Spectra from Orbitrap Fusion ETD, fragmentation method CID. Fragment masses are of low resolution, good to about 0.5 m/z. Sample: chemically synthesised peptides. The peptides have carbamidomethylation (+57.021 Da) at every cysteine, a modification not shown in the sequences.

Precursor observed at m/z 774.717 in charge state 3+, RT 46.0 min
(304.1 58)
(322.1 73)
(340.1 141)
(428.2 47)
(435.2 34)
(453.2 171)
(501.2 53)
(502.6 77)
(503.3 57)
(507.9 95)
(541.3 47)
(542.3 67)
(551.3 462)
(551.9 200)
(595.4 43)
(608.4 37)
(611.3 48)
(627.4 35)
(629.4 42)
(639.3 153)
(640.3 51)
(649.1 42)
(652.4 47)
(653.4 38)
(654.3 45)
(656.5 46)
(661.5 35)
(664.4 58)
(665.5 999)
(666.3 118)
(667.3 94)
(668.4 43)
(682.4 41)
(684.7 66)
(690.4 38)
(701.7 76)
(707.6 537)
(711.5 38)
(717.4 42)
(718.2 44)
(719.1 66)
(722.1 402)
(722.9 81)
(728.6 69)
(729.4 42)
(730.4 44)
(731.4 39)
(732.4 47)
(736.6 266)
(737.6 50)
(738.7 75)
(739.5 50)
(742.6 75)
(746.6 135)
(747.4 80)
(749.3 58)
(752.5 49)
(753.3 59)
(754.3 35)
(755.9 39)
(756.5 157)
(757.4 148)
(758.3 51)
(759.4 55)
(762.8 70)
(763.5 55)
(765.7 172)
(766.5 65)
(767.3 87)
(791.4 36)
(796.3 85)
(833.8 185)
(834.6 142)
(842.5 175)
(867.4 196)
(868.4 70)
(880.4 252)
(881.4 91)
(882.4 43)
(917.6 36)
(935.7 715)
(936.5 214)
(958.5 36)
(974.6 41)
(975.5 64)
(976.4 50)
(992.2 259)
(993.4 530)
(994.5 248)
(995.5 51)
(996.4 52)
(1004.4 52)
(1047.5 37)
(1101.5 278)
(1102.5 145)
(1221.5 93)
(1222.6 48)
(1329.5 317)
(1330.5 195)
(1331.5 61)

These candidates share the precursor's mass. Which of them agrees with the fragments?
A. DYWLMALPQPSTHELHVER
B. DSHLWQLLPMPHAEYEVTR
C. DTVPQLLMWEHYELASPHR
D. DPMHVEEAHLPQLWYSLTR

Select B (DSHLWQLLPMPHAEYEVTR). Matched b and y ions by option: 3 for A, 24 for B, 6 for C and 5 for D.

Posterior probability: 99%
Peak annotations: b3-H2O = 322.1 | b3 = 340.1 | b4-H2O = 435.2 | b4 = 453.2 | y9^2 = 551.3 | b5 = 639.3 | b5 isotope = 640.3 | y11^2 = 665.5 | y5 = 667.3 | y5 isotope = 668.4 | y17^3 = 707.6 | y12^2 = 722.1 | y18^3 = 736.6 | b6-H2O = 749.3 | b6 = 767.3 | y6 = 796.3 | y14^2 = 842.5 | y7 = 867.4 | y7 isotope = 868.4 | b7 = 880.4 | b7 isotope = 881.4 | y15^2 = 935.7 | b8-H2O = 975.5 | y16^2 = 992.2 | b8 = 993.4 | b8 isotope = 994.5 | y8 = 1004.4 | y9 = 1101.5 | y9 isotope = 1102.5 | b10 = 1221.5 | b10 isotope = 1222.6 | y11 = 1329.5 | y11 isotope = 1330.5